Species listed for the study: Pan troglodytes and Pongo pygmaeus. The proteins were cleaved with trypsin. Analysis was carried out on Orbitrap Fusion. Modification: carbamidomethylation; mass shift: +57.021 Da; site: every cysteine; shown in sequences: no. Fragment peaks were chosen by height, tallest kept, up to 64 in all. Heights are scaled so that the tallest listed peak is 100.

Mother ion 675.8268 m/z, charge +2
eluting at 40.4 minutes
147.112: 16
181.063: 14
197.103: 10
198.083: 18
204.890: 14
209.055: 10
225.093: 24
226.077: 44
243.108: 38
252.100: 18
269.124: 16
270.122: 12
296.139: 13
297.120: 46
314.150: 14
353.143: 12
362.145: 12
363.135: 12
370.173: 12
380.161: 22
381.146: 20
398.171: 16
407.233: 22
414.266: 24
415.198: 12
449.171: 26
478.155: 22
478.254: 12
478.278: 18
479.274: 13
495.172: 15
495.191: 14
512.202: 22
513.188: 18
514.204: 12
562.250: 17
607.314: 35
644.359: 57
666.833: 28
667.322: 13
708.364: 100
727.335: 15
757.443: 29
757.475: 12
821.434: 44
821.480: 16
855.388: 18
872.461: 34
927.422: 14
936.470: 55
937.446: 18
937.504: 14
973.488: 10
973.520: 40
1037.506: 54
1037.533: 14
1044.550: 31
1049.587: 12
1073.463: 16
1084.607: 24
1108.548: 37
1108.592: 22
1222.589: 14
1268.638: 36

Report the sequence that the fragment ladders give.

Precursor m/z 675.8268 at 2+ works out to 1349.639 Da neutral mass.

y fragments, read from the C-terminus, starting with one water and one proton (19.018):
y1 147.112: +128.094 = K
y3 407.233: +260.121 = possibly L/I + M(+15.99), or P + Y
y4 478.278: +71.045 = A
y5 607.314: +129.036 = E
y6 708.364: +101.050 = T
y7 821.434: +113.070 = L/I
y8 936.470: +115.036 = D
y9 1037.506: +101.036 = T
y10 1108.548: +71.042 = A
y11 1222.589: +114.041 = N
MH+ minus the last y ion: 128.06 = Q

b series, reading in from the N-terminus, initial value a proton (1.007):
b2 243.108: +242.101 = possibly N + Q
b3 314.150: +71.042 = A
b4 415.198: +101.048 = T

Reading, N- to C-terminus: QNATDLTEA[gap 260.121]K (unresolved stretches are given as masses). Any L could be I.

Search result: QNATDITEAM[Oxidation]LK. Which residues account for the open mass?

M[Oxidation]L accounts for the 260.121 gap (calc. 260.119).
Peptide mass: 1349.650 Da (calculated).

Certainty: 99%
Peak labels: 147.112 y1 | 407.233 y3 | 478.278 y4 | 607.314 y5 | 708.364 y6 | 821.434 y7 | 936.470 y8 | 1037.506 y9 | 1108.548 y10 | 1222.589 y11 | 243.108 b2 | 314.150 b3 | 415.198 b4 | 644.359 y6-CH4SO | 757.443 y7-CH4SO | 973.520 y9-CH4SO | 1044.550 y10-CH4SO | 296.139 b3-H2O | 297.120 b3-NH3 | 398.171 b4-NH3 | 512.202 b5-H2O | 513.188 b5-NH3 | 727.335 b7-NH3 | 855.388 b8-H2O | 927.422 b9-NH3 | 1073.463 b10-H2O | 666.833 precursor-H2O++ | 667.322 precursor-NH3++ | 449.171 int TEAM[Oxidation]